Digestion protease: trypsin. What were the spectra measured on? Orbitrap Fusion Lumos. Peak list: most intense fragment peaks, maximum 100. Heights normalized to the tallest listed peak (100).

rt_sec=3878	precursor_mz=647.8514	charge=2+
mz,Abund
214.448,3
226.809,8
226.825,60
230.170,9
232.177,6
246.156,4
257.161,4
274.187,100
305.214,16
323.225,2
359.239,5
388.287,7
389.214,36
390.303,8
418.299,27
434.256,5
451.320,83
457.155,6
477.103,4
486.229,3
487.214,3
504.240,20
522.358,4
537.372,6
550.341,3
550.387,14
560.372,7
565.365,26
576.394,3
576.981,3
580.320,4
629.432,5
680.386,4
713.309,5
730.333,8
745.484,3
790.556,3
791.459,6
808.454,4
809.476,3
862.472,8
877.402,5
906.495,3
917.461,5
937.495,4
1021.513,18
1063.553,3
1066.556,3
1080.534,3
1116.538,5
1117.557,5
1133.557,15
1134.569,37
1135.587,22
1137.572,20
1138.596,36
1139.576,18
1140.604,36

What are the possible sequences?
(tmtpro)-LFPEN(deam)DVR
P(correct): 0.99
Could also be: none

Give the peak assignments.
y2-NH3+ = 257.161; y2+ = 274.187; cleaved tag = 305.214; y3+ = 389.214; a1+ = 390.303; b1+ = 418.299; int. PEN(deam)D = 457.155; y4-H2O+ = 486.229; y4-NH3+ = 487.214; y4+ = 504.240; a2+ = 537.372; b2+ = 565.365; y6-NH3+ = 713.309; y6+ = 730.333; b4+ = 791.459; y7+ = 877.402; b5+ = 906.495; b6+ = 1021.513

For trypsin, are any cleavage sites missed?
There are none.

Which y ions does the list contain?
y2, y3, y4, y6 and y7.